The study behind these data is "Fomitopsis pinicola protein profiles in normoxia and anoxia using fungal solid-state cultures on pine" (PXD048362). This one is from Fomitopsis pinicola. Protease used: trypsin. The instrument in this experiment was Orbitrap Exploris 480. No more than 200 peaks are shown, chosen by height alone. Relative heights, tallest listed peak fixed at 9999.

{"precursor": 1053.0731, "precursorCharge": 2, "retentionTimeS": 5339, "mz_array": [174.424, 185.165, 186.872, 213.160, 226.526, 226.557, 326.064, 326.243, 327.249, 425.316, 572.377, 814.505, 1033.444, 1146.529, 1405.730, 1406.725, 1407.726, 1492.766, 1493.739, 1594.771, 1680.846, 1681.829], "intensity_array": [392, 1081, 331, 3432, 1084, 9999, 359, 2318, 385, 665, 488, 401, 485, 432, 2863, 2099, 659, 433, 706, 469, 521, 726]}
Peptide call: VLIVSTSPYSEDEIAQIIK [0.90]
PTMs: none; Elemental formula: C95H157N21O32; Mass error: +0.6 ppm; Bonds covered: 7 of 18; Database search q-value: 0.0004; Neutral mass: 2104.132 Da; Stretches of unproven order: V1-L2, S5-T6, P8-D12, E13-I14, A15-K19
Explained peaks: 572.377 [y5], 814.505 [y7 +EI], 1405.730 [y12], 1492.766 [y13 +S], 1680.846 [y15 +ST], 213.160 [b2 +VL], 326.243 [b3 +I], 425.316 [b4 +V], 185.165 [a2], 327.249 [b3 M+1], 1406.725 [y12 M+1], 1407.726 [y12 M+2]